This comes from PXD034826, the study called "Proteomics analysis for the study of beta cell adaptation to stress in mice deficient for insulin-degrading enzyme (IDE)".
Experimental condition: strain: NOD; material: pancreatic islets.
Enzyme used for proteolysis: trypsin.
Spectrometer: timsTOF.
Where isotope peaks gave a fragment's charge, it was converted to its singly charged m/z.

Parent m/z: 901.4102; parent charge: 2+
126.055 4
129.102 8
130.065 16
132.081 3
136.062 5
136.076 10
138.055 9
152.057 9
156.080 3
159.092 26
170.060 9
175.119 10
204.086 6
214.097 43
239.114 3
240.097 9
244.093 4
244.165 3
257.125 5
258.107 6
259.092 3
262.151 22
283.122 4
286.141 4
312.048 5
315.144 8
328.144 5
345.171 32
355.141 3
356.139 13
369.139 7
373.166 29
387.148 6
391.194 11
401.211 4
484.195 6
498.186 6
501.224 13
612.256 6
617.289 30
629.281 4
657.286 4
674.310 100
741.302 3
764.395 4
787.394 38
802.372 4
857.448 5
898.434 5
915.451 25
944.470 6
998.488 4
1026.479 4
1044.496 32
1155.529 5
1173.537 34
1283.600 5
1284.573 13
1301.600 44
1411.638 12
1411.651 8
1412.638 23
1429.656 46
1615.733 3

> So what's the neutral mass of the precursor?
In daltons, 1800.806, from (m/z − 1.00728) × 2.

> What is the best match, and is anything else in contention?
WWQQEEQLGPEESR
Probability: 0.99

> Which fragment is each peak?
mz,ion
175.119,y1
262.151,y2
391.194,y3
617.289,y5
674.310,y6
787.394,y7
915.451,y8
1044.496,y9
1173.537,y10
1301.600,y11
1429.656,y12
1615.733,y13
373.166,b2
501.224,b3
629.281,b4
1411.638,b11
657.286,y6-NH3
898.434,y8-NH3
1026.479,y9-H2O
1155.529,y10-H2O
1284.573,y11-NH3
1411.651,y12-H2O
1412.638,y12-NH3
484.195,b3-NH3
612.256,b4-NH3
741.302,b5-NH3
345.171,a2
240.097,int QE-H2O
257.125,int QQ
258.107,int QE
259.092,int EE
315.144,int WQ
369.139,int QEE-H2O
387.148,int QEE
159.092,imm(W)

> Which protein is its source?
Secretogranin-1 (Chgb, P16014), residues 481 to 494.